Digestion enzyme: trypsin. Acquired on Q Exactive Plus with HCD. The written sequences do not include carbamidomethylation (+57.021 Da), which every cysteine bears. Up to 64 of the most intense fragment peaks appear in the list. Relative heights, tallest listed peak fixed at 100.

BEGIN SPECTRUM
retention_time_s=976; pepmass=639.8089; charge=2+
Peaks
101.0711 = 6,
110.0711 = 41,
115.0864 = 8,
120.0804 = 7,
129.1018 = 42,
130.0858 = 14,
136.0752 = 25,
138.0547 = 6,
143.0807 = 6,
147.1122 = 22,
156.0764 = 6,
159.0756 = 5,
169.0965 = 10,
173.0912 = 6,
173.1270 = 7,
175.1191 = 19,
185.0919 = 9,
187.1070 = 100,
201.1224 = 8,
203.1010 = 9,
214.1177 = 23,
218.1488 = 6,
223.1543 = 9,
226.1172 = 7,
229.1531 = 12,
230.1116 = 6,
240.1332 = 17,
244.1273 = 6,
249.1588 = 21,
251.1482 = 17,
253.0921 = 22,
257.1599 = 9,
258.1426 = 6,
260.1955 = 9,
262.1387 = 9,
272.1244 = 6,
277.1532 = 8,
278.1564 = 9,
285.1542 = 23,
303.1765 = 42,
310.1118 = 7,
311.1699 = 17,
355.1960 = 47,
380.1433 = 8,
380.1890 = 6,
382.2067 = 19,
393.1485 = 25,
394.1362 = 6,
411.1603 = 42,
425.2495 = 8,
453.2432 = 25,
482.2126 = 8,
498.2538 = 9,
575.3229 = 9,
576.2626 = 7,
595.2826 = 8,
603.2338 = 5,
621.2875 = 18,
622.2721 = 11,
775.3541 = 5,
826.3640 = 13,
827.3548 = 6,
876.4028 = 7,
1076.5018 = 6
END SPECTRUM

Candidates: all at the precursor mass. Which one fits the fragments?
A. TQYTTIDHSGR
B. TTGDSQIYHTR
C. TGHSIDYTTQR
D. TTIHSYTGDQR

Best fit: D

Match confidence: firm, 99%
Peak identities: Imm-Q 101.0711; Imm-H 110.0711; Imm-Y 136.0752; y1 175.1191; b2-H2O 185.0919; b2 203.1010; y2 303.1765; a4 425.2495; b4 453.2432; y8++ 482.2126; y5 576.2626; y7 826.3640; y9 1076.5018